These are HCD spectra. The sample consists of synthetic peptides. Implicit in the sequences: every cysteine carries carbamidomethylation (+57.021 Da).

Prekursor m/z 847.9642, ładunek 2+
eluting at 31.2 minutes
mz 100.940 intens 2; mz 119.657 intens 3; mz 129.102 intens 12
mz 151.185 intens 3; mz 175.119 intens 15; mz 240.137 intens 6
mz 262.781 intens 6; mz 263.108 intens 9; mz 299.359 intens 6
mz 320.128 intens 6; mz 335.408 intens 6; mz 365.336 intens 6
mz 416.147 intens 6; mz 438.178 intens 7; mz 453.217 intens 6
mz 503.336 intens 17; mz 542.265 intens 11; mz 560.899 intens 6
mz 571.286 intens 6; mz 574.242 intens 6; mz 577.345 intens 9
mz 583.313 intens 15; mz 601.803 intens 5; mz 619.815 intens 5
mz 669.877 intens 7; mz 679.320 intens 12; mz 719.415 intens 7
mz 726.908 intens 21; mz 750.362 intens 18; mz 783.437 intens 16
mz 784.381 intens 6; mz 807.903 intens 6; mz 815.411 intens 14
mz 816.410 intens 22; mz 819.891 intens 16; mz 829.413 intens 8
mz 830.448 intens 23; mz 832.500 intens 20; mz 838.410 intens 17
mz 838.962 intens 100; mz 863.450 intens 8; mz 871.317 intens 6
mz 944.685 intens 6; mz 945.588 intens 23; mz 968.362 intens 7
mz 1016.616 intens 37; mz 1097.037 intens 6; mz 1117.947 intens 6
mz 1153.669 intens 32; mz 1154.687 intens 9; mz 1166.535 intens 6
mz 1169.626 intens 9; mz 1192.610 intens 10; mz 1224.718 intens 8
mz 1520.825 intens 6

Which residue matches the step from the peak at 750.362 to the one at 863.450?
The distance between the peaks is 113.088, which fits the residue mass of leucine or isoleucine (L/I), 113.084.

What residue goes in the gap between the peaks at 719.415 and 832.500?
Observed 113.085, residue mass 113.084, matched to leucine or isoleucine (L/I).

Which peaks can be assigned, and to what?
175.119 y1
503.336 y4
719.415 y6
832.500 y7
945.588 y8
1016.616 y9
1153.669 y10
577.345 y10++
1224.718 y11
669.877 y12++
726.908 y13++
542.265 b5
679.320 b6
750.362 b7
863.450 b8
1192.610 b11
1520.825 b14
453.217 b4-H2O
838.962 precursor-H2O++

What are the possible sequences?
1. EINNAHAILTDISKR	near certain

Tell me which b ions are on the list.
b5, b6, b7, b8, b11 and b14.

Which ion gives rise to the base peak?
m/z: 838.962 | Ion: precursor-H2O++ | Description: the whole peptide after loss of water

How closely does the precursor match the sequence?
The theoretical value, m/z 847.9628, yields a relative error of +1.6 ppm.

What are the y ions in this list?
y1, y4, y6, y7, y8, y9, y10, y11, y12 and y13.